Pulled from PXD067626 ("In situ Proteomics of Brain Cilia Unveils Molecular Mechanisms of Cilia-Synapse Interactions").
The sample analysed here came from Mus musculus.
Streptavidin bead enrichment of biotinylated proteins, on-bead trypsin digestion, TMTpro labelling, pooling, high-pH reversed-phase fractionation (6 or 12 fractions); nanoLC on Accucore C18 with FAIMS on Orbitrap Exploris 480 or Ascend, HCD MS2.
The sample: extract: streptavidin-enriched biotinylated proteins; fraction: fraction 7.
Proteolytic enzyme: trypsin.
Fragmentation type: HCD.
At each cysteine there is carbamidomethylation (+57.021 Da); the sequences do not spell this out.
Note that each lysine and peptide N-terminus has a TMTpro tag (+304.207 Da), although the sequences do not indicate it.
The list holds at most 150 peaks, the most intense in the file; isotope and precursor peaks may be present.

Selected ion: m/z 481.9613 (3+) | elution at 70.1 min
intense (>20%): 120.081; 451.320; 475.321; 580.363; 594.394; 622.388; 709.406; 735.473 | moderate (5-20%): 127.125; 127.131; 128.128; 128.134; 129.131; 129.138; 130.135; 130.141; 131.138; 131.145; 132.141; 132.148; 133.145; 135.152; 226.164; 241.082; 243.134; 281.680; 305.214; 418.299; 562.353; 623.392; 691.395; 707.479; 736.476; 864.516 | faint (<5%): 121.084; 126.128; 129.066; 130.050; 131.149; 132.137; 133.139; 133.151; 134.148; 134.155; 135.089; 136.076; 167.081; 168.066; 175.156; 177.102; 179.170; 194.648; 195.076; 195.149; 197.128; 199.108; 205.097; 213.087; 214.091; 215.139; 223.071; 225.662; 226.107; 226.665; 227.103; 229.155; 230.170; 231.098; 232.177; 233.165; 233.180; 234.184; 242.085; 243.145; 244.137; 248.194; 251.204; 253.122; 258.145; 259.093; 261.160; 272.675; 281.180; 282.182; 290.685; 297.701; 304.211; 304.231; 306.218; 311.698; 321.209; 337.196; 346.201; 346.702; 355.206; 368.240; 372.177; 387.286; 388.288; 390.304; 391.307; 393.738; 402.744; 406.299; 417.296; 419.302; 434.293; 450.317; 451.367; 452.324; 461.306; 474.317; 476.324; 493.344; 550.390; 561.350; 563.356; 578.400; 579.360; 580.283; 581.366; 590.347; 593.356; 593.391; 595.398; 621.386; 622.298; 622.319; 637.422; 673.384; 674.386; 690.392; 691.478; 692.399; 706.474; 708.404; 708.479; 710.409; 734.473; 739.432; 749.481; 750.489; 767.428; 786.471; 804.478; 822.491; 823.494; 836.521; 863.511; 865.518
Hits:
  LGFLEEK (confidence 0.99)
Modifications: only the fixed ones; Error: -0.7 ppm; Intensity explained: 91%; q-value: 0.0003; Protein match: A-type potassium channel modulatory protein DPP6 (Dpp6, Q9Z218); Position in protein: 619-625; Observed mass: 1442.862 Da; Residues whose order the peaks leave open: none
Fragment assignments: {"120.081": "Imm-F", "121.084": "Imm-F iso1", "126.128": "reporter", "127.125": "reporter", "127.131": "reporter", "128.128": "reporter", "128.134": "reporter", "129.131": "reporter", "129.138": "reporter", "130.135": "reporter", "130.141": "reporter", "131.138": "reporter", "131.145": "reporter", "131.149": "reporter", "132.137": "reporter", "132.141": "reporter", "132.148": "reporter", "133.139": "reporter", "133.145": "reporter", "133.151": "reporter", "134.148": "reporter", "134.155": "reporter", "135.152": "reporter", "177.102": "int(GF-CO)", "205.097": "int(GF)", "215.139": "int(LE-CO)", "226.164": "y1^2", "226.665": "y1^2 iso1", "231.098": "int(EE-CO)", "233.165": "int(FL-CO)", "241.082": "int(EE-H2O)", "242.085": "int(EE-H2O) iso1", "243.134": "int(LE)", "244.137": "int(LE) iso1", "259.093": "int(EE)", "261.160": "int(FL)", "281.680": "y2-H2O^2", "282.182": "y2-H2O^2 iso1", "290.685": "y2^2", "305.214": "whole tag", "306.218": "whole tag iso1", "346.201": "y3-H2O^2", "346.702": "y3-H2O^2 iso1", "355.206": "y3^2", "372.177": "int(LEE)", "390.304": "a1", "391.307": "a1 iso1", "402.744": "y4-H2O^2", "418.299": "b1", "419.302": "b1 iso1", "434.293": "y1-NH3", "451.320": "y1", "452.324": "y1 iso1", "475.321": "b2", "476.324": "b2 iso1", "562.353": "y2-H2O", "563.356": "y2-H2O iso1", "580.363": "y2", "581.366": "y2 iso1", "594.394": "a3", "595.398": "a3 iso1", "622.388": "b3", "623.392": "b3 iso1", "691.395": "y3-H2O", "692.399": "y3-H2O iso1", "707.479": "a4", "708.479": "a4 iso1", "709.406": "y3", "710.409": "y3 iso1", "735.473": "b4", "736.476": "b4 iso1", "804.478": "y4-H2O", "822.491": "y4", "823.494": "y4 iso1", "836.521": "a5", "864.516": "b5", "865.518": "b5 iso1"}